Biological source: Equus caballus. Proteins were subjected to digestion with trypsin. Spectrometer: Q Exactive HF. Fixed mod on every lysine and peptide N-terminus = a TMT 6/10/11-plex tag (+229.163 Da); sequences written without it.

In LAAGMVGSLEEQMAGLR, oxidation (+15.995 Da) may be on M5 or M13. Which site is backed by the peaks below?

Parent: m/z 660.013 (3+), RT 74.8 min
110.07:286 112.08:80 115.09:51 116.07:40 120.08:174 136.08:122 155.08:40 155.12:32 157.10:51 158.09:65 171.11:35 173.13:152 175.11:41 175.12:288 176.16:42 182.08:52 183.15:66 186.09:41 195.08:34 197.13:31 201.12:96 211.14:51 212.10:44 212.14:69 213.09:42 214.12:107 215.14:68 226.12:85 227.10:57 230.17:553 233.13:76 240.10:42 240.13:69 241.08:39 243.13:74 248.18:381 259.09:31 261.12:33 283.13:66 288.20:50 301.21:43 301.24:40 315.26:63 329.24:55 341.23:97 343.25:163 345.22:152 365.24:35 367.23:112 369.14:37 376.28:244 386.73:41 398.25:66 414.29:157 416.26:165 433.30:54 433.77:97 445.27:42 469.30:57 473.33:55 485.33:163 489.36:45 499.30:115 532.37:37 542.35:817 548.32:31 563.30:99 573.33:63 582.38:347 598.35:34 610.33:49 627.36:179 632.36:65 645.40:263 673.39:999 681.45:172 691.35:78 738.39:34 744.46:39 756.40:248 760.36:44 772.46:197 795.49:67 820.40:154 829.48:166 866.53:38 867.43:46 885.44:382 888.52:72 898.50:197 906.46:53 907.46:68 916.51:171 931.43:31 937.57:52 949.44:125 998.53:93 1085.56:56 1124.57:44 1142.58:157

ion(s): b(5) at 673.39, b(6) at 772.46 and b(8) at 916.51 | fits: M13 | does not fit: M5. The position is M13, as in LAAGMVGSLEEQM[Oxidation]AGLR.

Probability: 0.99
Fragment annotation:
673.39  b(5)
542.35  b(4)
230.17  whole tag
885.44  y(8)-CH4SO
175.12  y(1)
645.40  a(5)
756.40  y(7)-CH4SO
772.46  b(6)
898.50  b(8)-H2O
627.36  y(6)-CH4SO
916.51  b(8)
829.48  b(7)
416.26  y(4)
343.25  b(1)
485.33  b(3)
1142.58  y(11)-CH4SO
414.29  b(2)
820.40  y(7)
345.22  y(3)
949.44  y(8)
499.30  y(5)-CH4SO
563.30  y(5)
998.53  y(9)-CH4SO
691.35  y(6)
888.52  a(8)
398.25  y(4)-H2O
158.09  y(1)-NH3
315.26  a(1)
1085.56  y(10)-CH4SO
288.20  y(2)
744.46  a(6)
931.43  y(8)-H2O